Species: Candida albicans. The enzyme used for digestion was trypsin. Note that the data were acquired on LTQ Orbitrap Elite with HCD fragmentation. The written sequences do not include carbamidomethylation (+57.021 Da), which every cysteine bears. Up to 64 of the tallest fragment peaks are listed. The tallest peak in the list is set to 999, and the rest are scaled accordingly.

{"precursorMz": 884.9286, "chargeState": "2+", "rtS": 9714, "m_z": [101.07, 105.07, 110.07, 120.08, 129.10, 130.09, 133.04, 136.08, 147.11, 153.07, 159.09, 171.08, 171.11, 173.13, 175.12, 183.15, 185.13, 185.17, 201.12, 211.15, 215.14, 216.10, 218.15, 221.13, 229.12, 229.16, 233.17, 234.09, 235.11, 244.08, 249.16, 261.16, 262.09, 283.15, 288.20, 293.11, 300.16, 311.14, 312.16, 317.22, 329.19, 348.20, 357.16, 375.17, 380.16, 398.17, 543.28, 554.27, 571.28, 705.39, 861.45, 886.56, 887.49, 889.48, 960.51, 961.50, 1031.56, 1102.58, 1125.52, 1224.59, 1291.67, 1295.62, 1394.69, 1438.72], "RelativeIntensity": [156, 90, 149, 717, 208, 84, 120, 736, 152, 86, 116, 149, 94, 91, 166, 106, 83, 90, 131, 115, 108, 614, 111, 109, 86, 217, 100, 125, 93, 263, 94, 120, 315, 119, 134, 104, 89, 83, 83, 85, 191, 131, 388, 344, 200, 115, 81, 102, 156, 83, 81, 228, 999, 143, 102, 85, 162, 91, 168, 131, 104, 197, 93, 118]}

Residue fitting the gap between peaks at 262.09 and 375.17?
The peaks are 113.08 apart, matching leucine or isoleucine (L/I) with residue mass 113.08.

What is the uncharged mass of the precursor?
Computed: 1767.843 Da. Method: (m/z − 1.00728) × 2.

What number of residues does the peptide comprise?
Residue count: 15.

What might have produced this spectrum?
* CTLVAVVEDLDFMEK	90%

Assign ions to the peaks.
y1+ at 147.11, y4+ at 554.27, y9+ at 1125.52, y10+ at 1224.59, y11+ at 1295.62, y12+ at 1394.69, b2+ at 262.09, b3+ at 375.17, y1-H2O+ at 129.10, y1-NH3+ at 130.09, b2-H2O+ at 244.08, b3-H2O+ at 357.16, a1+ at 133.04, a2+ at 234.09, Imm-F at 120.08